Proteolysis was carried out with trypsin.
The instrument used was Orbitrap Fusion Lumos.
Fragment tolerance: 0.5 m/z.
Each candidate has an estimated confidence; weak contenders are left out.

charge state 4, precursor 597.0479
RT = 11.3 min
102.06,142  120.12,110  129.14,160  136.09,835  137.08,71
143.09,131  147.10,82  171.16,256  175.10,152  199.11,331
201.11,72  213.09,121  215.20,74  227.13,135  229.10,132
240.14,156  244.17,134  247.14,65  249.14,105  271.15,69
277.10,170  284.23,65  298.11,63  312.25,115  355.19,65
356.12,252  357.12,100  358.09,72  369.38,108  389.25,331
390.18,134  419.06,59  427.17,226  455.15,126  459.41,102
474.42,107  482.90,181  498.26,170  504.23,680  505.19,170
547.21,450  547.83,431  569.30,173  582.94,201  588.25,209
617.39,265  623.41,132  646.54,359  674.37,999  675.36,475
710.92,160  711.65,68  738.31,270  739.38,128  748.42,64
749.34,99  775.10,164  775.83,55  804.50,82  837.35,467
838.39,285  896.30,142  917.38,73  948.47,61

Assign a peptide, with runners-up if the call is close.
* SKHNGVDPEEVVEQYGIDTIR | 0.99

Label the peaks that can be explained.
175.10 [y1], 389.25 [y3], 504.23 [y4], 617.39 [y5], 674.37 [y6], 837.35 [y7], 711.65 [y12++], 775.83 [y13++], 623.41 [b6], 312.25 [b6++], 738.31 [b7], 482.90 [b9++], 547.21 [b10++], 646.54 [b12++], 710.92 [b13++], 775.10 [b14++], 271.15 [y2-NH3], 948.47 [y8-NH3], 199.11 [b2-NH3], 136.09 [immonium Y], 505.19 [y4 iso1], 675.36 [y6 iso1], 739.38 [b7 iso1], 838.39 [y7 iso1]

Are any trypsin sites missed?
The chain stayed uncut after K2, which makes 1.

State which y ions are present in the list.
y1, y3, y4, y5, y6, y7, y12 and y13.

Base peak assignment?
m/z 674.37 is assigned as y6, that is, the last 6 residues (GIDTIR), charge 1+.

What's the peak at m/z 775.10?
m/z 775.10 is identified as b14++, representing the first 14 residues (SKHNGVDPEEVVEQ), charge 2+.